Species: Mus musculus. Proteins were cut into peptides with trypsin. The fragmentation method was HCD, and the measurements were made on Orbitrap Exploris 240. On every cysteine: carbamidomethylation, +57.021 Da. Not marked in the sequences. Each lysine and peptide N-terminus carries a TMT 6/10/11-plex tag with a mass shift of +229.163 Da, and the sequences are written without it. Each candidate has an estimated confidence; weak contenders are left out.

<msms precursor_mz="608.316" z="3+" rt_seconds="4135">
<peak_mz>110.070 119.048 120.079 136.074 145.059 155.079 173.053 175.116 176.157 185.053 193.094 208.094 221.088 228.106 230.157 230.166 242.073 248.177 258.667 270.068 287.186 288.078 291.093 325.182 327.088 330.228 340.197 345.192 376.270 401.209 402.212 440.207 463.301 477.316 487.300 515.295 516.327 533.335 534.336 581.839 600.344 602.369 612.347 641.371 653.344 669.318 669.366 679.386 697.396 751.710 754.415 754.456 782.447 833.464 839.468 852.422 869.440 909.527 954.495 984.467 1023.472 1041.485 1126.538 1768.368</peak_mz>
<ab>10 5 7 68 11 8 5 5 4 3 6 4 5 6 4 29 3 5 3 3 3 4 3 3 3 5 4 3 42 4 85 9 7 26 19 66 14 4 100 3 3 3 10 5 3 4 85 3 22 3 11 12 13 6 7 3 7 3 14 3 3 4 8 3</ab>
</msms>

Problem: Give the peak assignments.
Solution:
* 136.074 = immonium Y
* 145.059 = GD-CO internal
* 155.079 = PG internal
* 173.053 = GD internal
* 193.094 = GY-CO internal
* 221.088 = GY internal
* 230.157 = y2-H2O++
* 230.166 = cleaved tag
* 258.667 = y3-H2O++
* 287.186 = b1+
* 288.078 = GDD internal
* 325.182 = PGLG internal
* 340.197 = y4-H2O++
* 376.270 = y1+
* 402.212 = b2+
* 440.207 = PGLGD internal
* 477.316 = y2+
* 487.300 = a3+
* 515.295 = b3+
* 516.327 = y3-H2O+
* 534.336 = y3+
* 612.347 = b4+
* 641.371 = a5+
* 669.366 = b5+
* 679.386 = y4-H2O+
* 697.396 = y4+
* 754.415 = y5+
* 754.456 = a6+
* 782.447 = b6+
* 839.468 = b7+
* 852.422 = y6-NH3+
* 869.440 = y6+
* 954.495 = b8+
* 984.467 = y7+
* 1023.472 = y8-H2O+
* 1041.485 = y8+
* 1126.538 = b10+

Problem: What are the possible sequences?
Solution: GDIPGLGDDGYGTK
Confidence in the match: confident, 99%

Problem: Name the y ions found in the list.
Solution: y1, y2, y3, y4, y5, y6, y7 and y8.

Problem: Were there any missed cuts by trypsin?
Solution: None.

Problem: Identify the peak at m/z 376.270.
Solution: You are looking at y1+ at m/z 376.270, which corresponds to the last residue (K), charge 1+.

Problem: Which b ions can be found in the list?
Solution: b1, b2, b3, b4, b5, b6, b7, b8 and b10.